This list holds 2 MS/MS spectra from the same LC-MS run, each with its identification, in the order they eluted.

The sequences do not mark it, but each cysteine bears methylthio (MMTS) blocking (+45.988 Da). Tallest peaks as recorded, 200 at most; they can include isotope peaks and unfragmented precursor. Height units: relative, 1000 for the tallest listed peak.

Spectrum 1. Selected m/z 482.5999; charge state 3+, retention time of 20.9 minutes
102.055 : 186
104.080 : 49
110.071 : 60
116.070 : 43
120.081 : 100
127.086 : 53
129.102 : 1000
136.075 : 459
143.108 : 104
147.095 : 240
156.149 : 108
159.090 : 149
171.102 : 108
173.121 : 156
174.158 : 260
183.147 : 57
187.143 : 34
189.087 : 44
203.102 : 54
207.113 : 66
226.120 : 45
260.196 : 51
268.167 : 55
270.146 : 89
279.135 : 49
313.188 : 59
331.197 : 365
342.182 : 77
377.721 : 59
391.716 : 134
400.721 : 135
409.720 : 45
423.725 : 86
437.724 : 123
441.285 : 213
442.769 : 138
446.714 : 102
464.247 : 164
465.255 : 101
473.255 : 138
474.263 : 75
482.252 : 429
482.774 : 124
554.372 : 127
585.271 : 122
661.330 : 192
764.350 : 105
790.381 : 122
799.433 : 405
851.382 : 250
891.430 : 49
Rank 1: KNVVITESGWPSK with an M+1 precursor [0.90]
Bonds covered: 5 of 12
Taxon: Saccharomyces cerevisiae
Order taken from the database: K1-V4, S8-W10, P11-K13
Fragment ions: 102.055 imm. E; 226.120 b2-17; 313.188 y3-18; 331.197 y3; 441.285 b4; 554.372 b5; 661.330 y6; 790.381 y7; 891.430 y8

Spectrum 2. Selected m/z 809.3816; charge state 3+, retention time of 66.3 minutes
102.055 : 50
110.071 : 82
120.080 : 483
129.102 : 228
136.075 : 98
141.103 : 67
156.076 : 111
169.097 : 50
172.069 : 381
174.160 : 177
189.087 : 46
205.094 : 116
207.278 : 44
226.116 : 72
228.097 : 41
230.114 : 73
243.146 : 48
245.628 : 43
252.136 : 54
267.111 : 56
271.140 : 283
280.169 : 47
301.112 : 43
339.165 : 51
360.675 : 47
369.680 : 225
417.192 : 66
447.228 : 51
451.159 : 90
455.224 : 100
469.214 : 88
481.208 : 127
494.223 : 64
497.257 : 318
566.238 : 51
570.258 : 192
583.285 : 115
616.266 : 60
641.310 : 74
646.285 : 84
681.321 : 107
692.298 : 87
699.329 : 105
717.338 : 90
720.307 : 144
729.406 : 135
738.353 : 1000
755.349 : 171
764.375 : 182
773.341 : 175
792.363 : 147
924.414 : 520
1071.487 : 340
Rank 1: GNVFTDYSTGSILFGEPATNAQH [0.90]
Bonds covered: 8 of 22
Taxon: Saccharomyces cerevisiae
Order taken from the database: G1-N2, F4-L13, G15-E16, P17-A18, N20-Q22
Fragment ions: 102.055 imm. E; 110.071 imm. H; 120.080 imm. F; 136.075 imm. Y; 141.103 PA-28 internal; 156.076 y1; 169.097 PA internal; 172.069 b2; 189.087 ST internal; 243.146 a3; 267.111 y2-17; 271.140 b3; 360.675 y7-18^2+; 369.680 y7^2+; 455.224 PATNA internal; 469.214 y4; 570.258 y5; 583.285 PATNAQ internal; 616.266 b6-18; 738.353 y7; 924.414 y9; 1071.487 y10

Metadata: Source organism: Saccharomyces cerevisiae. The study compares the probiotic properties of two Saccharomyces cerevisiae strains with a commercial probiotic yeast (S. boulardii) and characterises their extracellular vesicles. The vesicles were isolated by multistep filtration and their protein cargo was profiled by LC-MS/MS to find extracellular vesicle marker proteins. Dried EV pellets were lysed in SDS/TCEP, alkylated with MMTS, processed by SP3 and digested with trypsin. Peptides ran on an Evosep One with an 88-min C18 gradient and an Orbitrap Exploris 480, positive-mode DDA with HCD. The sample: material: extracellular vesicles. enzyme=trypsin.